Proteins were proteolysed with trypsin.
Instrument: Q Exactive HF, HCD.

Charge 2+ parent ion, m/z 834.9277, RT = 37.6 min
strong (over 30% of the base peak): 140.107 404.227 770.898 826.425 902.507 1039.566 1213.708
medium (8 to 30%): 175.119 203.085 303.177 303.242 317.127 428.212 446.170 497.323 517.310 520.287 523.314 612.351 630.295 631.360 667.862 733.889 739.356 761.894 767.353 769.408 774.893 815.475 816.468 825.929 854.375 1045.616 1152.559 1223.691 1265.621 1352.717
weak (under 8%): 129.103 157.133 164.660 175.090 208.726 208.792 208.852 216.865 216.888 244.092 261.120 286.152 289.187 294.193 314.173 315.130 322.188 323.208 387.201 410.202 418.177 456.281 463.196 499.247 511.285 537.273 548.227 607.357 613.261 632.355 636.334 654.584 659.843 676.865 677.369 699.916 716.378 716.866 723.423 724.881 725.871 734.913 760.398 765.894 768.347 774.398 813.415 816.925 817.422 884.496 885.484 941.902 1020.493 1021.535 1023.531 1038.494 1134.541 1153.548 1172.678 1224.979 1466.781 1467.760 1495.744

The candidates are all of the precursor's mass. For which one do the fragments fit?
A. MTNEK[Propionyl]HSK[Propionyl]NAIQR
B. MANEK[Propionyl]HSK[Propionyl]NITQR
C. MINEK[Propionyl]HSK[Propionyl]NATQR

Option B: MANEK[Propionyl]HSK[Propionyl]NITQR. How many b and y ions does each candidate match? 3 for A, 25 for B and 5 for C.

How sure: fairly confident, 90%
Labelled peaks:
a2 175.09
y1 175.12
b2 203.09
int. NE 244.09
y2-NH3 286.15
int. K[Propionyl]H-CO 294.19
y2 303.18
int. EK[Propionyl] 314.17
int. ANE 315.13
b3 317.13
int. K[Propionyl]H 322.19
y3-NH3 387.20
y3 404.23
int. NEK[Propionyl]-H2O 410.20
a4 418.18
int. NEK[Propionyl] 428.21
b4 446.17
y8-H2O(2+) 511.29
y4 517.31
y8(2+) 520.29
y9(2+) 612.35
b5-NH3 613.26
b5 630.30
y5 631.36
y10-H2O(2+) 667.86
y10(2+) 676.87
y10(2+) 13C 677.37
y11-H2O(2+) 724.88
y11(2+) 733.89
b12-NH3(2+) 739.36
y12-H2O(2+) 760.40
b6 767.35
y12(2+) 769.41
y6 815.48
parent-H2O(2+) 825.93
parent-NH3(2+) 826.43
b7 854.38
y7-H2O 884.50
y7-NH3 885.48
y7 902.51
b8-H2O 1020.49
b8 1038.49
y8 1039.57
b9-H2O 1134.54
b9 1152.56
y9 1223.69
b10 1265.62
y10 1352.72
y11 1466.78